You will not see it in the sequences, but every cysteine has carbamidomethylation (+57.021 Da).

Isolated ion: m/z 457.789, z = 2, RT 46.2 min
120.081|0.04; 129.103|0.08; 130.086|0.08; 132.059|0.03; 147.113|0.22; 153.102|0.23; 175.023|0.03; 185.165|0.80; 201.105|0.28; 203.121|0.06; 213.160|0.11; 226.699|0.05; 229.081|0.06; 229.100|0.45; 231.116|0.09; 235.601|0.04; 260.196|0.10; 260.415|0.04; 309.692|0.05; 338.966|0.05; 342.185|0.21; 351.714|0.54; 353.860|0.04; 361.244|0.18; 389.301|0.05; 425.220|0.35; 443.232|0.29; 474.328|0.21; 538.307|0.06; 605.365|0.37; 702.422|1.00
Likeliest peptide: VLPMLTIK (high)
Modified residues: none
Theoretical neutral mass: 913.5671 Da
Share of listed intensity explained: 80%
Backbone bonds with an ion: 6 of 7
Protein match: Leucine--tRNA ligase, cytoplasmic (LARS1, Q9P2J5)
Taxon: Homo sapiens
Measured neutral mass: 913.563 Da
Marked peaks: {"702.42": "y6", "185.17": "a2", "351.71": "y6²⁺", "229.10": "PM internal", "605.37": "y5", "443.23": "PMLT internal", "201.11": "PM-CO internal", "147.11": "y1", "474.33": "y4", "342.19": "LPM internal", "361.24": "y3", "213.16": "b2", "260.20": "y2", "129.10": "y1-H2O", "130.09": "y1-NH3"}

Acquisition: This one is from Homo sapiens. Fragmentation technique: HCD.